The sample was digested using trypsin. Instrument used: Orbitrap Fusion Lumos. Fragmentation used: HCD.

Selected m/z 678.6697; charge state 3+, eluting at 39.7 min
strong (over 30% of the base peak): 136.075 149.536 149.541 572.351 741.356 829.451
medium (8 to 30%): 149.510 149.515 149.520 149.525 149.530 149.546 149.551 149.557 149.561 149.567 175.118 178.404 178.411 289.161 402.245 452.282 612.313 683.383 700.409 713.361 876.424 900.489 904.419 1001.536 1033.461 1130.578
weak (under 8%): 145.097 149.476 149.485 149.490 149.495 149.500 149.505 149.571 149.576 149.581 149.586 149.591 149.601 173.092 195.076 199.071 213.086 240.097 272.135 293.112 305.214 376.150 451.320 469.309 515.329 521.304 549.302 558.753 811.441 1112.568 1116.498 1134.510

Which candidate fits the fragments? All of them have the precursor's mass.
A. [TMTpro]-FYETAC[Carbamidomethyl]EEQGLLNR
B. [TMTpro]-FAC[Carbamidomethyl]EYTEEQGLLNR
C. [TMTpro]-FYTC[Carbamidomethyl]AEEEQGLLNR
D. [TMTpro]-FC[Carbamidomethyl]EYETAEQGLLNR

Answer: D ([TMTpro]-FC[Carbamidomethyl]EYETAEQGLLNR).

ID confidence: 99%
Identified fragments:
175.118,y1
289.161,y2
402.245,y3
515.329,y4
572.351,y5
700.409,y6
829.451,y7
900.489,y8
1001.536,y9
1130.578,y10
452.282,b1
612.313,b2
741.356,b3
904.419,b4
1033.461,b5
1134.510,b6
272.135,y2-NH3
683.383,y6-NH3
811.441,y7-H2O
1112.568,y10-H2O
1116.498,b6-H2O
713.361,a3
876.424,a4
145.097,internal TA-CO
173.092,internal TA
293.112,internal EY
136.075,immonium Y
305.214,intact tag